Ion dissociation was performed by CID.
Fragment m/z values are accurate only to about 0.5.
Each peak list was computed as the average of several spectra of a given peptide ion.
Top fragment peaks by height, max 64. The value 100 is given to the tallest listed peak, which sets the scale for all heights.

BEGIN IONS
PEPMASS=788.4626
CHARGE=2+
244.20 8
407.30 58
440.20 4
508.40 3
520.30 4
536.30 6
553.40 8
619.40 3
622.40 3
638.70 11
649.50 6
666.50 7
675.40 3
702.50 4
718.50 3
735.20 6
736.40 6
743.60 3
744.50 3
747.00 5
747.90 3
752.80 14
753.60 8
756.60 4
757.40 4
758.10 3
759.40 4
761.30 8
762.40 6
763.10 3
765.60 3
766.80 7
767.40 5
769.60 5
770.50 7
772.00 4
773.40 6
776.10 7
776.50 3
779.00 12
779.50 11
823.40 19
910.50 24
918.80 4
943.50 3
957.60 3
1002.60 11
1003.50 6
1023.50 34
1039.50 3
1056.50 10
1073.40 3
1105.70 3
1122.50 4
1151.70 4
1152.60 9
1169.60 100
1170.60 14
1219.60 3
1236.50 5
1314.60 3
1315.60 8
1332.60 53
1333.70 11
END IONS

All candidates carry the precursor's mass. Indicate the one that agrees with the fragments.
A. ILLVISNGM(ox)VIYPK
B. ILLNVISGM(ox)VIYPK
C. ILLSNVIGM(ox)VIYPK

Select B (ILLNVISGM(ox)VIYPK). Count the b and y ions that match: 13 for A, 18 for B and 13 for C.

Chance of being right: 0.99
Peak assignments: 244.20 y2+; 407.30 y3+; 520.30 y4+; 536.30 b5-NH3+; 553.40 b5+; 619.40 y5+; 638.70 a6+; 649.50 b6-NH3+; 666.50 b6+; 675.40 y12++; 779.50 parent-H2O++; 823.40 y7+; 910.50 y8+; 957.60 b9+; 1023.50 y9+; 1039.50 b10-NH3+; 1056.50 b10+; 1105.70 y10-NH3+; 1122.50 y10+; 1151.70 b11-H2O+; 1152.60 b11-NH3+; 1169.60 b11+; 1170.60 b11+ isotope; 1219.60 y11-NH3+; 1315.60 b12-NH3+; 1332.60 b12+; 1333.70 b12+ isotope